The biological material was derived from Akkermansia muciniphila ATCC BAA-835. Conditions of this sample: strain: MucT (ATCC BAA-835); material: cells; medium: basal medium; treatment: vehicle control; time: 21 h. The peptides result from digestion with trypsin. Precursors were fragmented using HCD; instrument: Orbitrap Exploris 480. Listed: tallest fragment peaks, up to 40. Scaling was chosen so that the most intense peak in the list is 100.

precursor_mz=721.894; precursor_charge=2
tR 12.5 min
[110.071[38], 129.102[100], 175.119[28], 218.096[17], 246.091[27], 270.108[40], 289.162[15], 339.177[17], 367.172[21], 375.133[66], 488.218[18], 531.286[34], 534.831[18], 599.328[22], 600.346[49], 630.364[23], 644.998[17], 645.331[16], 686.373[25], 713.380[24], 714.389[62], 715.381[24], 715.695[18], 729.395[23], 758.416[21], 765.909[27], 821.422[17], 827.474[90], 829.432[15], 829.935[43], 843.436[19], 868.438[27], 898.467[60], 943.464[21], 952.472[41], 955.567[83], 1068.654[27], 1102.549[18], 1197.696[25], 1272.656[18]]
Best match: AC[+71.0371]EIKLNPEAKR (0.90)
Molecular formula: C61H107N19O19S
Theoretical neutral mass: 1441.7711 Da
Explained intensity: 47%
Bonds covered: 8 of 11
Protein match: Tetratricopeptide repeat protein (Amuc_1443, B2UKZ2)
Neutral mass: 1441.773 Da
Stretches of unproven order: P8-K11
What each peak is:
y1 175.119
y5 600.346
y6 714.389
y7 827.474
y8 955.567
y9 1068.654
y9²⁺ 534.831
y10 1197.696
y11²⁺ 686.373
b2 246.091
b3 375.133
b4 488.218
b6 729.395
b7 843.436
a2 218.096
parent-NH3²⁺ 713.380